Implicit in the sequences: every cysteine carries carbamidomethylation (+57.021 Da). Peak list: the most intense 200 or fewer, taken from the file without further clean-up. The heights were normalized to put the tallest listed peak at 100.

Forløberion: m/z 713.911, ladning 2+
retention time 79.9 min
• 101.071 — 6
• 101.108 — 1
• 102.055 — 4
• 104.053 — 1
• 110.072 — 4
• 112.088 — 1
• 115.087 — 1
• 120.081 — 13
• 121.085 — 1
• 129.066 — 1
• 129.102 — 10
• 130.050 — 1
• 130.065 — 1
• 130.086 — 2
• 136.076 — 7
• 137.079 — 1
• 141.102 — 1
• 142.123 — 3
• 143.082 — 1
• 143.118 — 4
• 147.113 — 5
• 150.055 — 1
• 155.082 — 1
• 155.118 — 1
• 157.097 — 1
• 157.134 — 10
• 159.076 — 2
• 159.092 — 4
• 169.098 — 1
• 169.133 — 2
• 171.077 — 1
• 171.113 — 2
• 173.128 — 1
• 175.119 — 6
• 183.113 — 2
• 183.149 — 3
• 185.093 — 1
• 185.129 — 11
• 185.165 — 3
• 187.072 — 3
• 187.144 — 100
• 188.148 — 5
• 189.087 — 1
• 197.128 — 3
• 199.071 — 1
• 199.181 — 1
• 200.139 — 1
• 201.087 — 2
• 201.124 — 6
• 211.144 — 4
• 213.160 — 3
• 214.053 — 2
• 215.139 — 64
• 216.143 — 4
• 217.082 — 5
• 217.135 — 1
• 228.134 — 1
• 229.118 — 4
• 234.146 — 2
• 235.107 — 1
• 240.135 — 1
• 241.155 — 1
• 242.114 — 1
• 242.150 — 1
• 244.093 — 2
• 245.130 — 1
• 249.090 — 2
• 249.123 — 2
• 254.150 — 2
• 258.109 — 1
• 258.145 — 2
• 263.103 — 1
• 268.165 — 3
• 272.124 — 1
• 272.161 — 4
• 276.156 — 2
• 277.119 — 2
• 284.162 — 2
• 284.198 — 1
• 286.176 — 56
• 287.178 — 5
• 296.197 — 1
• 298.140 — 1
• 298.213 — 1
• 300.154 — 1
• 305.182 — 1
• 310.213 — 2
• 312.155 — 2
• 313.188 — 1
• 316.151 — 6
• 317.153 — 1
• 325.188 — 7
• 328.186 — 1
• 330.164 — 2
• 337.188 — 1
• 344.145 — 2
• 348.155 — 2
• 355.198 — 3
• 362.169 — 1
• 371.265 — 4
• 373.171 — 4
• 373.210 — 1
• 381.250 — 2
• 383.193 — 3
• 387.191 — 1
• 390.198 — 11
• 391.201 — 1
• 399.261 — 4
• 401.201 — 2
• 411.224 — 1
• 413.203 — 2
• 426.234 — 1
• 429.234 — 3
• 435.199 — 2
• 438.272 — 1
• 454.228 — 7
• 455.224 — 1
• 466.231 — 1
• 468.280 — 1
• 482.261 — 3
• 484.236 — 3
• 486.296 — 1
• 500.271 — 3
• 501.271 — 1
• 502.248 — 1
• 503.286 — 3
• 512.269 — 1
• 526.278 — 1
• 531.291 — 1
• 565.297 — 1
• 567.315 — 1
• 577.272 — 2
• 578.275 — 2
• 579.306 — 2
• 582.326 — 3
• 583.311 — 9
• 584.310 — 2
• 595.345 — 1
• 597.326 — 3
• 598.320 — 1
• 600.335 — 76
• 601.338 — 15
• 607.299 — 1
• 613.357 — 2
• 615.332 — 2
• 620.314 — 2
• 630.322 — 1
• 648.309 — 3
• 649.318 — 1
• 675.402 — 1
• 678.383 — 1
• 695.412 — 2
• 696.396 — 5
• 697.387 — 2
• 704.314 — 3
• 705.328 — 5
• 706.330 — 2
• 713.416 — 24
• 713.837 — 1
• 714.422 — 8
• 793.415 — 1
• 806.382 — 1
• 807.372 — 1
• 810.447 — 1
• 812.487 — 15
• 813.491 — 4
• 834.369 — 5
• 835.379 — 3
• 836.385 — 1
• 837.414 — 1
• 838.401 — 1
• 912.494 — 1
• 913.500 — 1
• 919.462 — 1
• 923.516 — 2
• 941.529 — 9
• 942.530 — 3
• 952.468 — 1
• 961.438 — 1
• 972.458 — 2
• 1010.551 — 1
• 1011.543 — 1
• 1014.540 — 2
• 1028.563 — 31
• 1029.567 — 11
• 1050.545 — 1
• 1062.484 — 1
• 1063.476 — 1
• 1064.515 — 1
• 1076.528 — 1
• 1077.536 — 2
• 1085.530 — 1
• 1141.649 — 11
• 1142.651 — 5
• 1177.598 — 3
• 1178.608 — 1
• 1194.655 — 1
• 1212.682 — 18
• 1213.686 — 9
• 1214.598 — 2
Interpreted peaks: y1 at 147.113, y2 at 276.156, y3 at 390.198, y4 at 503.286, y5 at 600.335, y7 at 812.487, y8 at 941.529, y9 at 1028.563, y10 at 1141.649, y11 at 1212.682, b2 at 215.139, b3 at 286.176, b4 at 399.261, b5 at 486.296, b6 at 615.332, y1-H2O at 129.102, y1-NH3 at 130.086, y2-H2O at 258.145, y3-NH3 at 373.171, y5-H2O at 582.326, y5-NH3 at 583.311, y6-H2O at 695.412, y8-H2O at 923.516, y9-H2O at 1010.551, b2-H2O at 197.128, b3-H2O at 268.165, b4-H2O at 381.250, b5-H2O at 468.280, b6-H2O at 597.326, b7-H2O at 696.396, a2 at 187.144, a4 at 371.265, int IA-CO at 157.134, int LS-CO at 173.128, int LS-H2O at 183.113, int LP-CO at 183.149, int IA at 185.129, int VL-CO at 185.165, int SE-CO at 189.087, int SE-H2O at 199.071, int LN-CO at 200.139, int LS at 201.124, int LP at 211.144, int VL at 213.160, int SE at 217.082, int LN at 228.134, int EV at 229.118, int NE at 244.093, int ALS-H2O at 254.150, int ALS at 272.161, int SEV-H2O at 298.140, int IAL at 298.213, int VLP at 310.213, int LSE-H2O at 312.155, int SEV at 316.151, int PLN at 325.188, int LSE at 330.164, int ALSE at 401.201, int LSEV at 429.234, int LPLN at 438.272, int PLNE at 454.228, imm K at 101.108, imm E at 102.055, a2 M+1 at 188.148, b2 M+1 at 216.143, b3 M+1 at 287.178, int SEV M+1 at 317.153, y3 M+1 at 391.201, y5-NH3 M+1 at 584.310, y5 M+1 at 601.338, y7 M+1 at 813.491, y8 M+1 at 942.530, y9 M+1 at 1029.567, y10 M+1 at 1142.651, y11 M+1 at 1213.686
Peptide call: TIALSEVLPLNEK
Probability: 99%
Modifications: none | Calculated monoisotopic mass: 1425.8079 Da | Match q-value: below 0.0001 | Source protein: Type II/IV secretion system ATPase, TadA family (MXAN_0759, Q1DE98)
Probable co-eluting peptide: RYDAAAGELDIDFVVHGTGPATTWASK (4+), giving y2 at 234.146, y3 at 305.182, b3 at 435.199, b5 at 577.272, b6 at 648.309, b7 at 705.328, b8 at 834.369, b10 at 1062.484

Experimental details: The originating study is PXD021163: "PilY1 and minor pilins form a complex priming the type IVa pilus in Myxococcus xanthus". Taxon: Myxococcus xanthus DK 1622. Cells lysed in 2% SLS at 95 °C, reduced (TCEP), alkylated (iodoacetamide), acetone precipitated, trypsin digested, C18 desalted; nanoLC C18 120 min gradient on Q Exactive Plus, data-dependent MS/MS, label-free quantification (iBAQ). Recorded for this sample: strain: DK1622 derivative. Protein cleavage by trypsin.